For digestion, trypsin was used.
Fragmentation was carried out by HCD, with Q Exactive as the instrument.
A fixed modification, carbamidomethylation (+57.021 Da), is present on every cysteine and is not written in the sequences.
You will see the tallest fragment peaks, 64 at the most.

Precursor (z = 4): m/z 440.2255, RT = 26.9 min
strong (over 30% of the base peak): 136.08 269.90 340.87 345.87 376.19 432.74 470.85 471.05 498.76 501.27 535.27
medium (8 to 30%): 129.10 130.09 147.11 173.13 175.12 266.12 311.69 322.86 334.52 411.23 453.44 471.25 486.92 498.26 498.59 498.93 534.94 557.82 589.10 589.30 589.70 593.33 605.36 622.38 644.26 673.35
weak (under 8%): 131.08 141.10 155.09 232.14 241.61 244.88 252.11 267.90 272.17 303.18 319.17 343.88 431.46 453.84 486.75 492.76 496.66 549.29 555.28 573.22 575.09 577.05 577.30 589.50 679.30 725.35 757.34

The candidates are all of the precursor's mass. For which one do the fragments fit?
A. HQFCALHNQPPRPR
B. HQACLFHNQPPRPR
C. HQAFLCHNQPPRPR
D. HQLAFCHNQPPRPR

(A)
Matched ions (b and y): 15 for A, 10 for B, 10 for C and 10 for D.

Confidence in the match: 0.99
Interpreted peaks: y1 175.12, y2 272.17, y5 622.38, y5 2+ 311.69, y7 2+ 432.74, y8 2+ 501.27, y8 3+ 334.52, y9 2+ 557.82, y10 2+ 593.33, y11 2+ 673.35, y12 3+ 498.26, b2 266.12, b4 573.22, b5 644.26, b6 757.34, y5-NH3 605.36, y5-NH3 2+ 303.18, y8-NH3 2+ 492.76, y12 3+ isotope 498.59, y12 3+ 2nd isotope 498.93